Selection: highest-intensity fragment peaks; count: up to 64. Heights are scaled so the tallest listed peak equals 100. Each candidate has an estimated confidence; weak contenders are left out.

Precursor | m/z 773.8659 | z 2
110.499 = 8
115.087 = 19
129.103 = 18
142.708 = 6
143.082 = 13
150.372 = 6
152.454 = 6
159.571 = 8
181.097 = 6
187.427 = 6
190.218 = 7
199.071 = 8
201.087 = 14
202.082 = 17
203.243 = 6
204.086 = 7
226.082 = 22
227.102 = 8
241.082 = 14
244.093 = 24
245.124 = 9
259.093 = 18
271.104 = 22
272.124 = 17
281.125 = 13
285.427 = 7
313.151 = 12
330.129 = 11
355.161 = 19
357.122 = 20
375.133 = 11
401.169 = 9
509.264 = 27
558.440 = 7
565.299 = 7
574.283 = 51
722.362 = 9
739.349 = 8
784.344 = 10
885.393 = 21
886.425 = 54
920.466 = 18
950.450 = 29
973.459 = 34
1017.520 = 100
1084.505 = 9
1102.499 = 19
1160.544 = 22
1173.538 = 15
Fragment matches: 722.362 = y7 | 920.466 = y9 +PT | 1017.520 = y10 +P | 509.264 = y10(2+) | 143.082 = b2 +AA | 272.124 = b3 +E | 401.169 = b4 +E | 129.103 = y1-H2O | 115.087 = a2 | 330.129 = internal AEE
Putative peptide: AAEEEPPTTSVNSSK - 0.90
Modifications: none; Chemical formula: C63H103N17O28; Mass error: +0.9 ppm; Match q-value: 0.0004; Protein: RNA binding motif protein 5 (RBM5, A0A671XPY2); Protein positions: 627-641; Organism: Sparus aurata; Measured neutral mass: 1545.717 Da
Further peaks fit a co-eluting peptide: ENMAESPNTPNTDK (2+, m/z 774.33): 244.093 = b2 | 375.133 = b3 | 574.283 = y5 | 886.425 = y8 | 973.459 = y9 | 1102.499 = y10 | 1173.538 = y11

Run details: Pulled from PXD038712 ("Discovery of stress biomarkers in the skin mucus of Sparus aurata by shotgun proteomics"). Organism of origin: Sparus aurata. Cleavage enzyme: trypsin. The instrument used was Q Exactive.